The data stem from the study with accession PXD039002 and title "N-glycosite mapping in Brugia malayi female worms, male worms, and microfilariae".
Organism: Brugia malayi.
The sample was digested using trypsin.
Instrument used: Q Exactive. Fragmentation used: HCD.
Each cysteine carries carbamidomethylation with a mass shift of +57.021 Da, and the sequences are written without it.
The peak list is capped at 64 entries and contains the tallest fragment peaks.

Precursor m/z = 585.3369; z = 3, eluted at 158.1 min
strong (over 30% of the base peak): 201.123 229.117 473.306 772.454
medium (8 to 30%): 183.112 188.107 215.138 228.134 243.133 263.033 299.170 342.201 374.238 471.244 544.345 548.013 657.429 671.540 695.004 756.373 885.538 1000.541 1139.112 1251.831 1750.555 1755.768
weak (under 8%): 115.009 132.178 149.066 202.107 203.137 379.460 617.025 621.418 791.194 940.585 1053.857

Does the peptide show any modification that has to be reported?
No modifications to list.

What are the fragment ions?
mz,ion
374.238,y4+
473.306,y5+ +V
544.345,y6+ +A
657.429,y7+ +L
772.454,y8+ +D
885.538,y9+ +L
229.117,b2+ +DL
342.201,b3+ +L
471.244,b4+ +E
756.373,b7+ +VAD
201.123,a2+
215.138,internal LE-CO
228.134,internal AVG
243.133,internal LE
299.170,internal AVGA

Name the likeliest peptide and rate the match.
DLLEVADILDLAVGAVK
Estimated confidence: 0.99

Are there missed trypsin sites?
Missed cleavages: none.

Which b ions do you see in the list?
b2, b3, b4 and b7.